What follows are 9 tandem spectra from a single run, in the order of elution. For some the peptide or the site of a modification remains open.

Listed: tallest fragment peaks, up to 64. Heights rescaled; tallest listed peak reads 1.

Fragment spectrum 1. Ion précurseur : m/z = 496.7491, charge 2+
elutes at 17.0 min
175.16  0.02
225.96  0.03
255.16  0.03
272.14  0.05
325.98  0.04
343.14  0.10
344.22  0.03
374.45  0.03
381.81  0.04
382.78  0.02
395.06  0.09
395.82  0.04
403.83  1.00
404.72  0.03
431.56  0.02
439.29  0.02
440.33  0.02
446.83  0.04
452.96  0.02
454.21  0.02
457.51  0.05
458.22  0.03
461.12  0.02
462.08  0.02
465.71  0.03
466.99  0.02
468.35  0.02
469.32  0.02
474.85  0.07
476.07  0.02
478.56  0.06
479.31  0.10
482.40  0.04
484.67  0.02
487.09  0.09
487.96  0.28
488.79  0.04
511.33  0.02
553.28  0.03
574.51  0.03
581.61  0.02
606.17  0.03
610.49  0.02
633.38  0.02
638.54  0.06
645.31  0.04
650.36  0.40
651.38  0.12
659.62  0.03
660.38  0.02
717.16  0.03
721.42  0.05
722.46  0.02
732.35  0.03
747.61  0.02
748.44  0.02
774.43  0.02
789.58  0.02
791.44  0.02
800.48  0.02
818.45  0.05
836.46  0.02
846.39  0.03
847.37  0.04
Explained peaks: no assignments
Hits: unidentified

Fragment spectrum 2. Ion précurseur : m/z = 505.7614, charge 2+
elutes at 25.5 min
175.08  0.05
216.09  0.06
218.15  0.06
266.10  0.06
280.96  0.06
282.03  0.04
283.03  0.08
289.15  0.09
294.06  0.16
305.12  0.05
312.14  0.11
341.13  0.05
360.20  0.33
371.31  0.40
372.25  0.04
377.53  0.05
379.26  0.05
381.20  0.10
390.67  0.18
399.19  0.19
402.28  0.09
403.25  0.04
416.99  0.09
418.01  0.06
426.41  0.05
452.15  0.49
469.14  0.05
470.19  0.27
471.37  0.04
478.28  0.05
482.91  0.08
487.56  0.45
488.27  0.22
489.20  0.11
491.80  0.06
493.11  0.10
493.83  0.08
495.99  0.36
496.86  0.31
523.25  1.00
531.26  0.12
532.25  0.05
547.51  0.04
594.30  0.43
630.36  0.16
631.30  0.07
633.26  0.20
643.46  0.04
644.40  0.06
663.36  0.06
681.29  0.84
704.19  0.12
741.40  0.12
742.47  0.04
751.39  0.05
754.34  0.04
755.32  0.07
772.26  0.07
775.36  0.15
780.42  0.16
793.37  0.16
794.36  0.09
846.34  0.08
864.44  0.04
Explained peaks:
218.15,y2 +AK
289.15,y3 +A
360.20,y4 +A
523.25,y5 +Y
594.30,y6 +A
681.29,y7 +S
341.13,y7 2+
780.42,y8 +V
390.67,y8 2+
488.27,b5
793.37,b8 +YAA
663.36,y7-H2O
312.14,b3-H2O
399.19,b4-H2O
470.19,b5-H2O
633.26,b6-H2O
775.36,b8-H2O
846.34,b9-H2O
471.37,b5-H2O isotope
794.36,b8 isotope
Hits:
- ETVSAYAAAK - confident

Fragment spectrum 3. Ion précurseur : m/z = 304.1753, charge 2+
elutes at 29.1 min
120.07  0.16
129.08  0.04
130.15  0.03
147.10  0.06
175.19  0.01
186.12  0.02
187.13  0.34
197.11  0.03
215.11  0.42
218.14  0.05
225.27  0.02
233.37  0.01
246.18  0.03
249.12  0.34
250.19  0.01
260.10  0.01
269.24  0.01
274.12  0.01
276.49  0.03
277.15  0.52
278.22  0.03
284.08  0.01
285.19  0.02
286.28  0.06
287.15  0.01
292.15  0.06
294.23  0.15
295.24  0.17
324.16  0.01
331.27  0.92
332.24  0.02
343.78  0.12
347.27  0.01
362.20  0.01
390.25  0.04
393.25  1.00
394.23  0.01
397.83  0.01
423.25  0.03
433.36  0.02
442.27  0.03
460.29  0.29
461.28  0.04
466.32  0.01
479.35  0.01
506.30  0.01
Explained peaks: no assignments
Hits: no peptide assigned

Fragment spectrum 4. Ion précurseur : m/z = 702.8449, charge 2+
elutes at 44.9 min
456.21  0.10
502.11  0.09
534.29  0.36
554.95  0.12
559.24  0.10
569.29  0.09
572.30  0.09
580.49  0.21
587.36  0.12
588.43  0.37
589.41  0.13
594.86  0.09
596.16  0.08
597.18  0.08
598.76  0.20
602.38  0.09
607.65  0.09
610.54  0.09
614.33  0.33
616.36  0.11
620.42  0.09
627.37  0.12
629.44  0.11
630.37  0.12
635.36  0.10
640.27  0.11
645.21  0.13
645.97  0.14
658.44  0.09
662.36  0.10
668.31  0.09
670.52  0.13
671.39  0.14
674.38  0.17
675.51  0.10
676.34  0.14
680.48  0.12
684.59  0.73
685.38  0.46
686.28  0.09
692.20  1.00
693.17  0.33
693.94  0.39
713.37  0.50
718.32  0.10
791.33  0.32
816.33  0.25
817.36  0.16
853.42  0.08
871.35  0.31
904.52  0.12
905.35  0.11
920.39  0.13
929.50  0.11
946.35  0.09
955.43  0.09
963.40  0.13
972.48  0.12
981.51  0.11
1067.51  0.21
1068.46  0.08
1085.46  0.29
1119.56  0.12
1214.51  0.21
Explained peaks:
534.29,y5
635.36,y6 +T
692.20,y7 +G
791.33,y8 +V
920.39,y9 +E
614.33,b6
713.37,b7 +V
871.35,b9 +GT
972.48,b10 +T
1085.46,b11 +I
1214.51,b12 +E
596.16,b6-H2O
853.42,b9-H2O
955.43,b10-NH3
1067.51,b11-H2O
693.94,precursor-H2O 2+
693.17,y7 isotope
1068.46,b11-H2O isotope
Hits:
- VVTGQEVGTTIEGD - confident

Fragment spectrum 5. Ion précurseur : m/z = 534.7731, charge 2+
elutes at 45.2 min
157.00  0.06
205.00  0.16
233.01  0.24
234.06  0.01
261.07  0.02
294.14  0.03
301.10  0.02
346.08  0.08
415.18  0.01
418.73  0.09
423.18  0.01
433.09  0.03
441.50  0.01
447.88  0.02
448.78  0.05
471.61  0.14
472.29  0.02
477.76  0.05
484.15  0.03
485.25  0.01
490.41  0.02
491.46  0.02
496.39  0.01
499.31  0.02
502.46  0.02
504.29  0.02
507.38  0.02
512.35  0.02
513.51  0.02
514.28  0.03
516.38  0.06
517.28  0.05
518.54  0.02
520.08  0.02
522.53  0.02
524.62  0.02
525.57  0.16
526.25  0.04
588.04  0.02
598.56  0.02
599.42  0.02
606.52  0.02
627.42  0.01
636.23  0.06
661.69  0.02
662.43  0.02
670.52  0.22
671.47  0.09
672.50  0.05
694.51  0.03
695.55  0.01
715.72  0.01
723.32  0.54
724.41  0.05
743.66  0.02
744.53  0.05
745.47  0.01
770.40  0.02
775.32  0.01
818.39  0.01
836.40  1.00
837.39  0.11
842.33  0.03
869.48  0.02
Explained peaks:
294.14,y2 +FK
423.18,y3 +E
636.23,y5 +VN
723.32,y6 +S
836.40,y7 +I
418.73,y7 2+
484.15,y8 2+ +M
233.01,b2 +TM
346.08,b3 +I
433.09,b4 +S
775.32,b7 +VNE
520.08,y4-NH3
514.28,b5-H2O
205.00,a2
525.57,precursor-H2O 2+
724.41,y6 isotope
837.39,y7 isotope
Hits:
- TMISVNEFK - probable

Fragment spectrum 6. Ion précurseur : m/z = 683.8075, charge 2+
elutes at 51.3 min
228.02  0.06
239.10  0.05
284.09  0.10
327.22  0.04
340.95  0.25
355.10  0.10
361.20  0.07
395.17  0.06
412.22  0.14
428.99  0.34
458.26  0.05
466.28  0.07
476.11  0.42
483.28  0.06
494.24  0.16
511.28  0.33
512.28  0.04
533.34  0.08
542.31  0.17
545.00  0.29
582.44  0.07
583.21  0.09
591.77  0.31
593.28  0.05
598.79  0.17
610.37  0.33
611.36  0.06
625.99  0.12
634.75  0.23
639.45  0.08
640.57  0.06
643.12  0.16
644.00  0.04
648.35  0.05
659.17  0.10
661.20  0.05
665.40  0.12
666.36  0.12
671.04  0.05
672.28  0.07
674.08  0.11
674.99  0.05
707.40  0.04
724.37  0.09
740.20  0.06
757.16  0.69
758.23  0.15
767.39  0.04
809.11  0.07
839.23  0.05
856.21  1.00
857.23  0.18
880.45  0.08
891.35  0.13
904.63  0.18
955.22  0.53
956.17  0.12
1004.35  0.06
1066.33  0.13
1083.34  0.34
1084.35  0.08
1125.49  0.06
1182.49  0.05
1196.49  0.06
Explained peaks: no assignments
Hits: no confident match

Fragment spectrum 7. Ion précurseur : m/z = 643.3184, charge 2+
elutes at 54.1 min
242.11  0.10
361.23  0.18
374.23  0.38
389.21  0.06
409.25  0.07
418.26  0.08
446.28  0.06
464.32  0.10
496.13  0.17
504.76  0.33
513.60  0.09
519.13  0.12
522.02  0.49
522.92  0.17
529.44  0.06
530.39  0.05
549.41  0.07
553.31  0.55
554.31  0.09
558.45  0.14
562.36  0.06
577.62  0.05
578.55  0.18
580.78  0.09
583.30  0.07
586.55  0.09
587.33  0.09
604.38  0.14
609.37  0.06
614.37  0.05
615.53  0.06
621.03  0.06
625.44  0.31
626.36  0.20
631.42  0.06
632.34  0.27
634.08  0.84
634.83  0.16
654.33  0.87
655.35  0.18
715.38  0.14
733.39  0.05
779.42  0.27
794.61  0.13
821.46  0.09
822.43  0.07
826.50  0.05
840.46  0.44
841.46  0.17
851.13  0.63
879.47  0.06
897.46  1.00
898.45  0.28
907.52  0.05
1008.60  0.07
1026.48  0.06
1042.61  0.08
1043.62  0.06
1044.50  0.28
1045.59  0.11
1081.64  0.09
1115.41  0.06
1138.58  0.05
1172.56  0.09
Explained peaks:
409.25,y3 +YAR
496.13,y4 +S
553.31,y5 +G
654.33,y6 +T
840.46,y7 +W
897.46,y8 +G
1044.50,y9 +F
1115.41,y10 +A
558.45,y10 2+
1172.56,y11 +G
242.11,b3 +IGA
389.21,b4 +F
446.28,b5 +G
632.34,b6 +W
733.39,b7 +T
879.47,y8-H2O
1026.48,y9-H2O
549.41,y10-H2O 2+
614.37,b6-H2O
715.38,b7-H2O
361.23,a4
418.26,a5
604.38,a6
634.08,precursor-H2O 2+
554.31,y5 isotope
655.35,y6 isotope
841.46,y7 isotope
898.45,y8 isotope
1045.59,y9 isotope
Hits:
- IGAFGWTGSYAR - confident

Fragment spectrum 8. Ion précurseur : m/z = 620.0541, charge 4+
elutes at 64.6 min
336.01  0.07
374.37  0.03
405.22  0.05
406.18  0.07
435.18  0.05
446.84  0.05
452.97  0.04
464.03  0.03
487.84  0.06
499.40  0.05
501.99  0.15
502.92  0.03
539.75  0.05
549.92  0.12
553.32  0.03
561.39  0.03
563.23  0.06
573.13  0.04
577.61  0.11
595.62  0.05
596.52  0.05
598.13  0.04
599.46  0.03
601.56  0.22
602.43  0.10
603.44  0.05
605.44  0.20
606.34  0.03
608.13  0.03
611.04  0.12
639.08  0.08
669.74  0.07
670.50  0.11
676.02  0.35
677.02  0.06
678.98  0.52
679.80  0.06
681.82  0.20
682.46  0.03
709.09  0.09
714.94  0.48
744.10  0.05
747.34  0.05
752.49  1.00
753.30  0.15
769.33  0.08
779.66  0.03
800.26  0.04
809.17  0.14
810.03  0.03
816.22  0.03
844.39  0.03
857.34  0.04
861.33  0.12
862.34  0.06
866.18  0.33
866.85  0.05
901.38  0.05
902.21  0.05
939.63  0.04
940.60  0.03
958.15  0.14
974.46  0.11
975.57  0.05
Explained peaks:
549.92,y10 2+
678.98,y12 2+ +EE
752.49,y13 2+ +F
501.99,y13 3+
809.17,y14 2+ +I
866.18,y15 2+ +N
577.61,y15 3+
901.38,y16 2+ +A
601.56,y16 3+
958.15,y17 2+ +I
639.08,y17 3+
714.94,y19 3+ +VQ
769.33,y20 3+ +Y
336.01,b3 +DGY
435.18,b4 +V
563.23,b5 +Q
747.34,b7 +IA
861.33,b8 +N
974.46,b9 +I
605.44,y11-H2O 2+
862.34,b8 isotope
975.57,b9 isotope
Hits:
- DGYVQIANIFEETAANEKEHAK - confident

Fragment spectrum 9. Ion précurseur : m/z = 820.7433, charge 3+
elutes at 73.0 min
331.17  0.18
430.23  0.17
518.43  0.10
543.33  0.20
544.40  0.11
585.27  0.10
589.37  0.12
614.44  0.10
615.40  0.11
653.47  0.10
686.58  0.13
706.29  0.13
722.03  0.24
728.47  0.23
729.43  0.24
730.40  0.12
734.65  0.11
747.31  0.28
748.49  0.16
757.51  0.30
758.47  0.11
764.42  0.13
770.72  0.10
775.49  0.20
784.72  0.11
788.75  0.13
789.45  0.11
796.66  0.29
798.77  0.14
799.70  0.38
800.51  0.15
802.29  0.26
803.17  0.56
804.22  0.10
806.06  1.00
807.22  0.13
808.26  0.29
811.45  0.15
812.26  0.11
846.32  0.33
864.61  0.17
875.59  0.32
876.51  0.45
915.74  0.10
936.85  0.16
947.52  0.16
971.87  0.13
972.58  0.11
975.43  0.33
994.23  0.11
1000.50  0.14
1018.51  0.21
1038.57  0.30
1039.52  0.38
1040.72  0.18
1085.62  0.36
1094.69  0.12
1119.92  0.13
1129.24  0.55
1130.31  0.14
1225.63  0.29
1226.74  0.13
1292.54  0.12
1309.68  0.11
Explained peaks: no assignments
Hits: none found

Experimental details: Digestion: trypsin. Which instrument and fragmentation? LTQ Orbitrap Velos and CID. MS2 resolution: low (0.5 m/z tolerance).